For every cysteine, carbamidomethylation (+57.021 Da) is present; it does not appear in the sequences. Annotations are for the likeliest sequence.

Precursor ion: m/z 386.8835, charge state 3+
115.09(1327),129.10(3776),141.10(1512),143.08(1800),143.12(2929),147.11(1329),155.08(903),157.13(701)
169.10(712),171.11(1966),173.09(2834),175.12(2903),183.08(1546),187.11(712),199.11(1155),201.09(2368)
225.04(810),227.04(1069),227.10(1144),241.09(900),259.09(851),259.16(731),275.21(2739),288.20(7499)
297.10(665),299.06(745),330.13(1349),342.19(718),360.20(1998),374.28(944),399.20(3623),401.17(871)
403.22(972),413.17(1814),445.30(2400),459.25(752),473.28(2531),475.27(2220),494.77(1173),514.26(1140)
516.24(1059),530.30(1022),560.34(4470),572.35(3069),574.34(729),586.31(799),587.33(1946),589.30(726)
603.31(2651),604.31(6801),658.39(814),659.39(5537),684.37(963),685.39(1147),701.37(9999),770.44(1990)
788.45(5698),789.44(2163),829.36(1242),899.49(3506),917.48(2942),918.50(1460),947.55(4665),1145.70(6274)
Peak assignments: 129.10: y1-H2O, 143.12: a2, 147.11: y1, 171.11: b2, 275.21: y2, 330.13: internal AEE, 374.28: y3, 401.17: internal AAEE, 459.25: y8^2, 494.77: y9^2, 530.30: y10^2, 560.34: y5, 770.44: y7-H2O, 788.45: y7, 899.49: y8-H2O, 917.48: y8
Call: VAAEEVDAVKK (confident)
Formula: C50H87N13O18; Precursor mass error: -0.5 ppm; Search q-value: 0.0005; Protein: Anon1A4 (Df31, O16043)

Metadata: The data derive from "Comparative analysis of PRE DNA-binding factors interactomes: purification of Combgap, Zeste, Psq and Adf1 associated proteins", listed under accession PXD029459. The sample was prepared from Drosophila melanogaster. Recorded for this sample: strain: S2 cells; material: nuclear extract; extract: immunoprecipitation eluate. For digestion, trypsin was used. Mass spectrometer used: Orbitrap Fusion Lumos.